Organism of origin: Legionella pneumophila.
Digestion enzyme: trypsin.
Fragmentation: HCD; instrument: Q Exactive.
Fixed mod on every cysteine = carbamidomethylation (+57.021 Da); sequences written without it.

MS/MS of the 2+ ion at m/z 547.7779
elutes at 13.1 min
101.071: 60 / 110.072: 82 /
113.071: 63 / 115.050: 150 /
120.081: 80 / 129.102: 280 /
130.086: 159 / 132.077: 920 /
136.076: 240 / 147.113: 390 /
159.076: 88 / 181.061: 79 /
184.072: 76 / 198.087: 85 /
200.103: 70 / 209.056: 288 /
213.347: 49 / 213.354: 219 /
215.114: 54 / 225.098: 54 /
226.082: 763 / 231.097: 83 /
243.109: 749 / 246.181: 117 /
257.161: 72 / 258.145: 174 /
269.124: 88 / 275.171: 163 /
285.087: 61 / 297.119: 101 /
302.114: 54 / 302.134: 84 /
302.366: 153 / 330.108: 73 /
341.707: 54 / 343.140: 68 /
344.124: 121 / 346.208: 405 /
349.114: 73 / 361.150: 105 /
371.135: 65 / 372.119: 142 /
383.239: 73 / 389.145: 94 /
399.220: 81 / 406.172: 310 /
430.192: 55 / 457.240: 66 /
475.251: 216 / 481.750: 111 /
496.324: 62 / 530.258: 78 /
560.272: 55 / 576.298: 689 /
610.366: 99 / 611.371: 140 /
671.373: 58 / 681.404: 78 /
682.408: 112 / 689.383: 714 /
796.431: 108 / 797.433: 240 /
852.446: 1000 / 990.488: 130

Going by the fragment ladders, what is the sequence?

Taking the precursor at m/z 547.7779 with its charge of 2+, we get a neutral mass of 1093.541 Da.

y series | from C-terminus | start H2O + H+ (19.018):
y1 147.113: +128.095 = K
y2 275.171: +128.058 = Q
y3 346.208: +71.037 = A
y4 475.251: +129.043 = E
y5 576.298: +101.047 = T
y6 689.383: +113.085 = L/I
y7 852.446: +163.063 = Y
Last y ion to whole peptide (MH+): 242.10 = a gap that could be N + Q

Reading the b ions from the N-terminus, with a proton (1.007) as the start:
b2 243.109: +242.102 = a gap that could be N + Q
b3 406.172: +163.063 = Y

So far the sequence reads [gap 242.102]YLTEAQK, with masses in place of the unread parts. L is written for L/I.

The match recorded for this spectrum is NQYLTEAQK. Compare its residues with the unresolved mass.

The gap of 242.102 is NQ, calculated 242.102.
Its calculated mass is 1093.540 Da, and the precursor gives 1093.541.

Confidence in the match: near certain
Peak assignments: imm. Q 101.07 | y1-H2O 129.10 | y1-NH3 130.09 | imm. Y 136.08 | y1 147.11 | internal AQ 200.10 | a2 215.11 | b2-H2O 225.10 | b2-NH3 226.08 | internal TE 231.10 | b2 243.11 | y2-H2O 257.16 | y2-NH3 258.15 | y2 275.17 | internal TEA 302.13 | y3 346.21 | b3-NH3 389.15 | b3 406.17 | internal TEAQ 430.19 | y4-H2O 457.24 | y4 475.25 | y8-H2O^2 481.75 | y5 576.30 | y6-H2O 671.37 | y6 689.38 | y7 852.45